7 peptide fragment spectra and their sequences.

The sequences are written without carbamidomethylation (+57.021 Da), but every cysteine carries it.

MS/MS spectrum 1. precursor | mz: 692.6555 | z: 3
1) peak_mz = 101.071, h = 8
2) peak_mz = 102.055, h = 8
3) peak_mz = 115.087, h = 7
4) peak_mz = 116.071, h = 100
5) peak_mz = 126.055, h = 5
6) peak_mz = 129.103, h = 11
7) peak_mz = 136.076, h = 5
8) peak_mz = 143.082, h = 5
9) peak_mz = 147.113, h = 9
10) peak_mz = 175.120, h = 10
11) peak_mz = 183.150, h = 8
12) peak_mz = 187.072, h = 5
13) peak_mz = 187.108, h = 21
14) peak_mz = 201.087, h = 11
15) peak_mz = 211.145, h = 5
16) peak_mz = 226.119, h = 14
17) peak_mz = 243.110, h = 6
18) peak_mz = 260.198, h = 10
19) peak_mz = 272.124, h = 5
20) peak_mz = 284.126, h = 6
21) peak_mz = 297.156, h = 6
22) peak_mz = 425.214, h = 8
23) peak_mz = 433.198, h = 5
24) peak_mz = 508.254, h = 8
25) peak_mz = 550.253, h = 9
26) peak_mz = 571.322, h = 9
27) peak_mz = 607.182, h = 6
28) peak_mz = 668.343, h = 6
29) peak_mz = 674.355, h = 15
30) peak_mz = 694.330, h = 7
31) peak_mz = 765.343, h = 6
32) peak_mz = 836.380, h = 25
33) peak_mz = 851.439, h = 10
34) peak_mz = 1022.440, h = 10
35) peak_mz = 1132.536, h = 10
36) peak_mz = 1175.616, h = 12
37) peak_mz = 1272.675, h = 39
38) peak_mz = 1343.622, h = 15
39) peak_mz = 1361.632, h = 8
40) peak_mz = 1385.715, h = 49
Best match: ADPPPEESQAPQAQTAAAEAP
Certainty: 90%
Explained intensity: 36%; Bonds covered: 5 of 20; Order not fixed by the main ion series: A1-D2, P4-A10, P11-E19
Fragment annotation: 116.07: y1, 187.11: y2, 187.07: b2, 284.13: b3, 1022.44: b10, 272.12: AAE internal, 297.16: QAP internal, 425.21: QAPQ internal, 550.25: PPPEE internal, 101.07: Q immonium, 102.06: E immonium

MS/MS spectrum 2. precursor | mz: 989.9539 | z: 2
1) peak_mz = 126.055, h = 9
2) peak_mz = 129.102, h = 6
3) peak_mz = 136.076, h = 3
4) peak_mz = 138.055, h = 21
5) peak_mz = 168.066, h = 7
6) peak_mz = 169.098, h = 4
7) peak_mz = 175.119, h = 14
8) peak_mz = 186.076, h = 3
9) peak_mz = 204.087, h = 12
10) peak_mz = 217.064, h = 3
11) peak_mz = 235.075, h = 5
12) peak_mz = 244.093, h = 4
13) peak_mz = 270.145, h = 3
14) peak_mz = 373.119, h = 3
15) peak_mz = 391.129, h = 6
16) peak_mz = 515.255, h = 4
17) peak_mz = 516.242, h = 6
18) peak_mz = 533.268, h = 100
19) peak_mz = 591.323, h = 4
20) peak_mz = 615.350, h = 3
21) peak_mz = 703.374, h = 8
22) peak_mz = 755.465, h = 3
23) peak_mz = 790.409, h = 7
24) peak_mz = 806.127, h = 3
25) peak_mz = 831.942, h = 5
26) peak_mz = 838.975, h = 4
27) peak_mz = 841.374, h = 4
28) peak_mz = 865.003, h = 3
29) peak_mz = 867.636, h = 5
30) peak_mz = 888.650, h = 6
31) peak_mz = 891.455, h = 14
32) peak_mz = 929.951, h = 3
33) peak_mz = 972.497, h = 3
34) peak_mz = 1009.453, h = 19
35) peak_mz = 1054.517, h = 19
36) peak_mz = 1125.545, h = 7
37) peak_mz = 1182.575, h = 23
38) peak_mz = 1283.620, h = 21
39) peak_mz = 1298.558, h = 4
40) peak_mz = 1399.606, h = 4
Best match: SSSM[Oxidation]SSLTGAYTSGIPSSSR
Certainty: 90%
Explained intensity: 63%; Bonds covered: 9 of 19; Order not fixed by the main ion series: S1-L7, G14-I15, P16-S19
Fragment annotation: 175.12: y1, 533.27: y5, 703.37: y7, 790.41: y8, 891.46: y9, 1054.52: y10, 1125.55: y11, 1182.58: y12, 1283.62: y13, 515.26: y5-H2O, 516.24: y5-NH3, 244.09: b3-H2O, 391.13: b4-H2O, 217.06: SM[Oxidation]-H2O internal, 235.08: SM[Oxidation] internal, 136.08: Y immonium

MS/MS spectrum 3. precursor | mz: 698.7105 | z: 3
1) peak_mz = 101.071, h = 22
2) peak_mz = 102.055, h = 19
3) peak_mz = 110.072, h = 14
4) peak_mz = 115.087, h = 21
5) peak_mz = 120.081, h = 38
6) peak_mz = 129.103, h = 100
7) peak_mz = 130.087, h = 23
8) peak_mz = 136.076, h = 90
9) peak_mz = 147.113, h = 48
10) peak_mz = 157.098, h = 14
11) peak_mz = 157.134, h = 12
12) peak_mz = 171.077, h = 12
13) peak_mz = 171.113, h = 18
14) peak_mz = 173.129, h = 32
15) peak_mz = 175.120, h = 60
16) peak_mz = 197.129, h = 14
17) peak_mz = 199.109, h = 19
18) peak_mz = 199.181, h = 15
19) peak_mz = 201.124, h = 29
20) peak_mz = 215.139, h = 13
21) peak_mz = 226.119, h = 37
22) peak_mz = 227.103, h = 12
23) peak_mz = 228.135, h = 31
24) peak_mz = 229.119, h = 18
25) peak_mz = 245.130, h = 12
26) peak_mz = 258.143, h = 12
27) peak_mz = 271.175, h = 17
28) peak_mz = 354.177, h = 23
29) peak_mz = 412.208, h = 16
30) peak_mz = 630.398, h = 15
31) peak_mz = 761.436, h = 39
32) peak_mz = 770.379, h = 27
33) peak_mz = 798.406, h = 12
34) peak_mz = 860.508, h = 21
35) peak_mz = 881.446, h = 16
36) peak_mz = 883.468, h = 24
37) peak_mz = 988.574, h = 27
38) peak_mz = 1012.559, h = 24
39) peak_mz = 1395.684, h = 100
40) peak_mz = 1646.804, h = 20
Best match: TPVMVQPGAPQQVMTQIIR
Certainty: 90%
Explained intensity: 28%; Bonds covered: 7 of 18; Order not fixed by the main ion series: T1-P2, V3-A9, P10-Q11, T15-I18
Fragment annotation: 175.12: y1, 630.40: y5, 761.44: y6, 860.51: y7, 988.57: y8, 199.11: b2, 881.45: b9, 271.18: y2-NH3, 171.11: a2, 226.12: PGA internal, 354.18: PQQ internal, 101.07: Q immonium

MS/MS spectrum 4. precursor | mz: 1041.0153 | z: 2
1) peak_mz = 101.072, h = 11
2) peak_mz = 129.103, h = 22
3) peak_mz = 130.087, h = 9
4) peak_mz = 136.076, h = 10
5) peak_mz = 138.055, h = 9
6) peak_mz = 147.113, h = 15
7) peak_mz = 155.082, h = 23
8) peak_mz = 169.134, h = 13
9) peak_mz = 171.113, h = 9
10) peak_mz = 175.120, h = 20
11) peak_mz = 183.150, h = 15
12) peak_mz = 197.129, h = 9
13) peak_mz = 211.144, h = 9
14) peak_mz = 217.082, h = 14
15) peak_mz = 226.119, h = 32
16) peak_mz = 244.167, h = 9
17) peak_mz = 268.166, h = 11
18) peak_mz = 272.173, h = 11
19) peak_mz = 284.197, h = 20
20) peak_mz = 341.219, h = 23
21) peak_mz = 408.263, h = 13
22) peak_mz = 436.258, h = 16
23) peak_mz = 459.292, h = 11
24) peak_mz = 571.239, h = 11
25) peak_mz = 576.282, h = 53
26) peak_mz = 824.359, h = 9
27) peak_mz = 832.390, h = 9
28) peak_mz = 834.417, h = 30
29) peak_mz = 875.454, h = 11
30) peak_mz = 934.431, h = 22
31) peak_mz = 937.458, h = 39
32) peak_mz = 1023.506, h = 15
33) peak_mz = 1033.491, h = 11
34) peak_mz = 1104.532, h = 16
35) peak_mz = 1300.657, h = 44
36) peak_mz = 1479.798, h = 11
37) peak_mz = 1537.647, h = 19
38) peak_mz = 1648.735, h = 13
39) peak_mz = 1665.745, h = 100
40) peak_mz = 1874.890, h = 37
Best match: SEEPGAPLPVAVGTAEPGGSMK
Certainty: 90%
Explained intensity: 35%; Bonds covered: 8 of 21; Order not fixed by the main ion series: S1-E2, E3-A6, P7-L8, P9-V10, G13-E16, P17-M21
Fragment annotation: 147.11: y1, 576.28: y6, 934.43: y10, 1033.49: y11, 1104.53: y12, 1300.66: y14, 217.08: b2, 571.24: b6, 129.10: y1-H2O, 130.09: y1-NH3, 226.12: PGA internal, 268.17: PVA internal, 436.26: PGAPL internal

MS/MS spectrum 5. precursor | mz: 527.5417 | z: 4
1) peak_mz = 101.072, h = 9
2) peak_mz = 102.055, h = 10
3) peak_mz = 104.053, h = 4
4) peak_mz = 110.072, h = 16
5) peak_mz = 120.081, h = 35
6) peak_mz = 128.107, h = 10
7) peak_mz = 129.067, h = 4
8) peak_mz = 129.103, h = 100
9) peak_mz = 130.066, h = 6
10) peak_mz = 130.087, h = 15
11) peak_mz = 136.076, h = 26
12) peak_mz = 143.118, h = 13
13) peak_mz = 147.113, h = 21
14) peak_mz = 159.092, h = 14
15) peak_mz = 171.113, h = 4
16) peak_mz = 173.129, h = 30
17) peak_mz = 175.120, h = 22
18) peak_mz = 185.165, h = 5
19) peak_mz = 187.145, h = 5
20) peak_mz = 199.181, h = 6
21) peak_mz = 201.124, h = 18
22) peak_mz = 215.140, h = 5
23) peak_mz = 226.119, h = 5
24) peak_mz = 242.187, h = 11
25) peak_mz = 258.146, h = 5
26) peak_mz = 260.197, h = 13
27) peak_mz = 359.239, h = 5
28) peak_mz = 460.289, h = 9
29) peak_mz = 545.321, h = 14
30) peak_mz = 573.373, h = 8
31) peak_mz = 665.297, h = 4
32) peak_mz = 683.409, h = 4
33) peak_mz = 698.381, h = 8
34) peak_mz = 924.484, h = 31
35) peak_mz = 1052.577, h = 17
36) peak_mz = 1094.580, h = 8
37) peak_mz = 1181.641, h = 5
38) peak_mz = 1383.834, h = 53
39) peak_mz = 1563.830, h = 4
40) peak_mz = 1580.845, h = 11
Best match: LKEDQQTVLKPQFYEIK
Certainty: 90%
Explained intensity: 49%; Bonds covered: 5 of 16; Order not fixed by the main ion series: L1-K2, E3-L9, P11-E15
Fragment annotation: 147.11: y1, 260.20: y2, 924.48: y7, 1052.58: y8, 242.19: b2, 129.10: y1-H2O, 130.09: y1-NH3, 665.30: PQFYE internal, 101.07: Q immonium, 102.06: E immonium, 120.08: F immonium, 136.08: Y immonium

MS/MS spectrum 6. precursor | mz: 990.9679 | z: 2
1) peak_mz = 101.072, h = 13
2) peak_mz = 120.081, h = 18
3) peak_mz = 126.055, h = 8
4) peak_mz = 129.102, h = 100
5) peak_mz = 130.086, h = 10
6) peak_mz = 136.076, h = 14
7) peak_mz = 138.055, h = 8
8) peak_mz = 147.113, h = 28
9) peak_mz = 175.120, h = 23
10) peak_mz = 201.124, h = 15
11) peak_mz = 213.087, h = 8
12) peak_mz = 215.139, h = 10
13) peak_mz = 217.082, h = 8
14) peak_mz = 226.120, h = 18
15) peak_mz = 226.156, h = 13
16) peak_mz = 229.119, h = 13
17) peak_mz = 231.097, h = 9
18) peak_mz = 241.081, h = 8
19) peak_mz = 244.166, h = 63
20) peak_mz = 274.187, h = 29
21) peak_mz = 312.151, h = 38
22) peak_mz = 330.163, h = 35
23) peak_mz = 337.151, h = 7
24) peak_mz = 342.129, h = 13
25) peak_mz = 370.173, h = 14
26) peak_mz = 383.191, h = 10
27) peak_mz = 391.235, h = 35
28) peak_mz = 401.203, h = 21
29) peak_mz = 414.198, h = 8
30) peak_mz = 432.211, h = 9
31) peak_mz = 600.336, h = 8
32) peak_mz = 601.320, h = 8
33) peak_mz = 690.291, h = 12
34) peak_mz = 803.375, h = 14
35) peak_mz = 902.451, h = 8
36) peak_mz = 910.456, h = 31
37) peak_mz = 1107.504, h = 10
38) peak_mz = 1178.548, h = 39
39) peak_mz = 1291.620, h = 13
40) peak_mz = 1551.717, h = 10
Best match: SDKTEEIAEEEETVFPK
Certainty: 90%
Explained intensity: 54%; Bonds covered: 7 of 16; Order not fixed by the main ion series: S1-T4, E9-V14
Fragment annotation: 147.11: y1, 244.17: y2, 391.24: y3, 1107.50: y9, 1178.55: y10, 1291.62: y11, 432.21: b4, 690.29: b6, 803.38: b7, 129.10: y1-H2O, 130.09: y1-NH3, 226.16: y2-H2O, 414.20: b4-H2O, 330.16: ETV internal, 120.08: F immonium

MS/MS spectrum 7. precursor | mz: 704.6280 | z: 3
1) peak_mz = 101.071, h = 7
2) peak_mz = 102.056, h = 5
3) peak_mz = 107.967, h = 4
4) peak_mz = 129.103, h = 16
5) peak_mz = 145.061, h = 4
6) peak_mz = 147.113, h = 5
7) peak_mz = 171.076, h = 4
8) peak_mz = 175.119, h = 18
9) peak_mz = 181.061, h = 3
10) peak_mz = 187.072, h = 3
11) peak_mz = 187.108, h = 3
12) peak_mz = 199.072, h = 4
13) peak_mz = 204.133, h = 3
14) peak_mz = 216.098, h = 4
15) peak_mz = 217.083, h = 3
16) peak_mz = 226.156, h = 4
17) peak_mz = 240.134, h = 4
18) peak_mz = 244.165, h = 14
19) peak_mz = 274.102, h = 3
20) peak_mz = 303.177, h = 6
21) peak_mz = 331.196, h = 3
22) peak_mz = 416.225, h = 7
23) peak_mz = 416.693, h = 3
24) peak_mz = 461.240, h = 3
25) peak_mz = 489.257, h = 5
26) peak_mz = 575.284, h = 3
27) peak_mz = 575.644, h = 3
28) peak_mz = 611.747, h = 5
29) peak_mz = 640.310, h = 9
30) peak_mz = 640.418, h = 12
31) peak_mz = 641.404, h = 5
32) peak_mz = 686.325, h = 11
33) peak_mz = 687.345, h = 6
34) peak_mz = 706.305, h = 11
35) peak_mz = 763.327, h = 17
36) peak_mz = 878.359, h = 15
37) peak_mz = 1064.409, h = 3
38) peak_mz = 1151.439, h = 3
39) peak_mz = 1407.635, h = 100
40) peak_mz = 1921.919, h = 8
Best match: QKDGTDTSQSGEDGGCWQR
Certainty: 90%
Explained intensity: 28%; Bonds covered: 8 of 18; Order not fixed by the main ion series: Q1-Q9, G11-E12, G15-C16
Fragment annotation: 175.12: y1, 303.18: y2, 489.26: y3, 706.31: y5, 763.33: y6, 878.36: y7, 1064.41: y9, 1151.44: y10, 240.13: b2-NH3, 101.07: a1, 274.10: DGT internal, 102.06: E immonium

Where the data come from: Origin (species): Homo sapiens. The enzyme used for digestion was trypsin. Measurements were performed with Q Exactive as the instrument. The software merged each recognised isotope cluster into one peak at charge 1.